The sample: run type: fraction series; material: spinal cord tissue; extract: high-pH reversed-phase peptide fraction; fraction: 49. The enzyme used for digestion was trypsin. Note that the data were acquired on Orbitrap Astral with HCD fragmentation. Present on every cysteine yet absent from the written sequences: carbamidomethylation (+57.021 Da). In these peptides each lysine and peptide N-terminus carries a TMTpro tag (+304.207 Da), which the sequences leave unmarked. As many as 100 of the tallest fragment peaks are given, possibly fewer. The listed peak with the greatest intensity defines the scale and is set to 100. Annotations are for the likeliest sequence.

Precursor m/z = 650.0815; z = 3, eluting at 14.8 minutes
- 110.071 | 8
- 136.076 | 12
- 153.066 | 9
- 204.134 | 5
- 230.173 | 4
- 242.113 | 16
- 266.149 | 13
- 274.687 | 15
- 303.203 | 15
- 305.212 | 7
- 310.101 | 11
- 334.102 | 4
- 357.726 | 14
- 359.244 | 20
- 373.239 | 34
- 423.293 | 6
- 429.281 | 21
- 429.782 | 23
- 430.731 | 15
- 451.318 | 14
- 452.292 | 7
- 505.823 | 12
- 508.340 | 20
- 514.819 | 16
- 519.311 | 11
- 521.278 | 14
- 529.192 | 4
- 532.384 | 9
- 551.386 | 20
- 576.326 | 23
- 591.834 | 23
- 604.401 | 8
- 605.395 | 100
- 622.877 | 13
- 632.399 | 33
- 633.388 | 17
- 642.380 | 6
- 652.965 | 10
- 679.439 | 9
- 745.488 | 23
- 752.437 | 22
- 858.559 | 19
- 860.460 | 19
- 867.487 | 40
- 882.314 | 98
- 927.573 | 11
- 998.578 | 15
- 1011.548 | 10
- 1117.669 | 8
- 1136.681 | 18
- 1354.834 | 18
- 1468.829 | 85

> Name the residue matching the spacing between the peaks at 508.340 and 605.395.
The separation is 97.055, consistent with proline (P) at residue mass 97.053.

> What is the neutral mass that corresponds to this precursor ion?
1947.223 Da, from (m/z − 1.00728) × 3.

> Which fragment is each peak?
y1 +K 451.318
y2 +G 508.340
y3 +P 605.395
y3++ 303.203
b2 +VD 519.311
b3 +I 632.399
b4 +L 745.488
b5 +I 858.559
b8 +STA 1117.669
b6-H2O 927.573
a3 604.401

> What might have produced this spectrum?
{"VDILISTALIPGK": "high, 99%"}

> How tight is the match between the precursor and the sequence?
The expected m/z is 650.0828, making the error -2.0 ppm.